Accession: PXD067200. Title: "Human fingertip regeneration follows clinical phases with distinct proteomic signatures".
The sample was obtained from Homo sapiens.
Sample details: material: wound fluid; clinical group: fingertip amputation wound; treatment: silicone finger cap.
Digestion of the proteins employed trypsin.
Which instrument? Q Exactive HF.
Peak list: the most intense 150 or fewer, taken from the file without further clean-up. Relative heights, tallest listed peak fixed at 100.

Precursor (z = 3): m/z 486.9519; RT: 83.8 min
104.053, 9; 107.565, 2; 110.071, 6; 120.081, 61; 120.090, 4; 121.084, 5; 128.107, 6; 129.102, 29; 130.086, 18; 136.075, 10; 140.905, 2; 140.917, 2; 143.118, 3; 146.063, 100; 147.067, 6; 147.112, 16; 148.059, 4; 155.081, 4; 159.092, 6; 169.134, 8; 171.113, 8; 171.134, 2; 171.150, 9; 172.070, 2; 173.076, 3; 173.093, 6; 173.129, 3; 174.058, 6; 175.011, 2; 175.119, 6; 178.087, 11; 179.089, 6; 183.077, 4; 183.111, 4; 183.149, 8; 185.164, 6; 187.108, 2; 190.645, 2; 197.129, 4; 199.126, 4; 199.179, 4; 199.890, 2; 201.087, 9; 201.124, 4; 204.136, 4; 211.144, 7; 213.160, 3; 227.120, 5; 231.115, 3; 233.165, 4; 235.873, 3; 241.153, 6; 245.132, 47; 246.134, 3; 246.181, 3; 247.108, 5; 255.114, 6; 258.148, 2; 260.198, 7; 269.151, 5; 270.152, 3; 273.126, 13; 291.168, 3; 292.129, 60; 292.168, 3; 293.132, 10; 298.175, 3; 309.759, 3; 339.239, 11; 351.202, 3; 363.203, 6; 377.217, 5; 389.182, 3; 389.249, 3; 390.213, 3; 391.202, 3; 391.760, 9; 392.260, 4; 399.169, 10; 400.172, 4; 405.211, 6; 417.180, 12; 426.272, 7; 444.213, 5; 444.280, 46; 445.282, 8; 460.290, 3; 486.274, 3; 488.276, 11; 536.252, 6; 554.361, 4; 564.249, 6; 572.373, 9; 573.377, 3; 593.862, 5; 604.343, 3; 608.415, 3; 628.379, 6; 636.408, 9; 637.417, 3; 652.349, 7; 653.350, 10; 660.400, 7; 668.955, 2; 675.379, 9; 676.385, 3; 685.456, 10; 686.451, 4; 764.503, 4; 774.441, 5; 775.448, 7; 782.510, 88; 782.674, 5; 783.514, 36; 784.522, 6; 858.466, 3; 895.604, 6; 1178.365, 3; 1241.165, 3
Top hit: (+42.01)-MVSGFIPLKPTVK
Estimated confidence: 85%
Other contenders: nothing close
Intensity explained: 69%
Bond coverage: 10 of 12
Matched peaks:
| m/z | ion |
|---|---|
| 147.112 | y1 |
| 246.181 | y2 |
| 444.280 | y4 |
| 572.373 | y5 |
| 685.456 | y6 |
| 782.510 | y7 |
| 391.760 | y7^2 |
| 895.604 | y8 |
| 593.862 | y11^2 |
| 174.058 | b1 |
| 273.126 | b2 |
| 417.180 | b4 |
| 564.249 | b5 |
| 129.102 | y1-H2O |
| 130.086 | y1-NH3 |
| 426.272 | y4-H2O |
| 554.361 | y5-H2O |
| 764.503 | y7-H2O |
| 255.114 | b2-H2O |
| 399.169 | b4-H2O |
| 146.063 | a1 |
| 245.132 | a2 |
| 389.182 | a4 |
| 536.252 | a5 |
| 173.129 | int TV-CO |
| 183.111 | int TV-H2O |
| 183.149 | int IP-CO |
| 187.108 | int VS |
| 201.124 | int TV |
| 211.144 | int IP |
| 292.129 | int SGF |
| 298.175 | int PTV |
| 339.239 | int PLK |
| 405.211 | int SGFI |
| 636.408 | int PLKPTV |
| 104.053 | imm M |
| 120.081 | imm F |
| 121.084 | imm F iso1 |
| 147.067 | a1 iso1 |
| 246.134 | a2 iso1 |
| 293.132 | int SGF iso1 |
| 392.260 | y7^2 iso1 |
| 400.172 | b4-H2O iso1 |
| 445.282 | y4 iso1 |
| 573.377 | y5 iso1 |
| 637.417 | int PLKPTV iso1 |
| 783.514 | y7 iso1 |
| 784.522 | y7 iso2 |